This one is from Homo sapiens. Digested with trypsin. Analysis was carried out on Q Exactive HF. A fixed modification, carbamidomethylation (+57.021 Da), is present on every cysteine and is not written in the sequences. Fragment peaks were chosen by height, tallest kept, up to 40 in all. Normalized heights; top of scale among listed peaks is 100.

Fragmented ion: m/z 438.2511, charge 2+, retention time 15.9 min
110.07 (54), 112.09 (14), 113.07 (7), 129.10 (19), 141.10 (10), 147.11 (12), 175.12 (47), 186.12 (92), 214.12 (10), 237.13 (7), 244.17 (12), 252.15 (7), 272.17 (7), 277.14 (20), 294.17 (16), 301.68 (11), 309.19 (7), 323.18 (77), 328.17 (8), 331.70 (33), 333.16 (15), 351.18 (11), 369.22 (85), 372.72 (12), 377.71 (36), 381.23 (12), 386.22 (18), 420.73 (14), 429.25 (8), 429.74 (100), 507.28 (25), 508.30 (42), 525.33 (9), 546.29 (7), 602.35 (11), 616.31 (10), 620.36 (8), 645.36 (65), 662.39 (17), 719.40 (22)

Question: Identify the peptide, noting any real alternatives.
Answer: NVHRPPR
Estimated confidence: 0.99

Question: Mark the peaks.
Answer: imm(H) 110.07; imm(R-17) 112.09; y1 175.12; a2 186.12; b2 214.12; int(VH) 237.13; y2 272.17; int(HR) 294.17; a3 323.18; y5^2 331.70; b3-18 333.16; b3 351.18; y3 369.22; y6-17^2 372.72; y6^2 381.23; prec-18^2 429.25; prec-17^2 429.74; b4 507.28; y4-17 508.30; y4 525.33; y5-17 645.36; y5 662.39

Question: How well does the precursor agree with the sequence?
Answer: Expected m/z 438.2516; deviation -1.1 ppm.

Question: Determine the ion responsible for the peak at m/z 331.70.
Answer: m/z 331.70, ion y5^2, the last 5 residues (HRPPR), charge 2+.

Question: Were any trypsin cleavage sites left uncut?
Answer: No missed sites.

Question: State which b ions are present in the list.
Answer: b2, b3 and b4.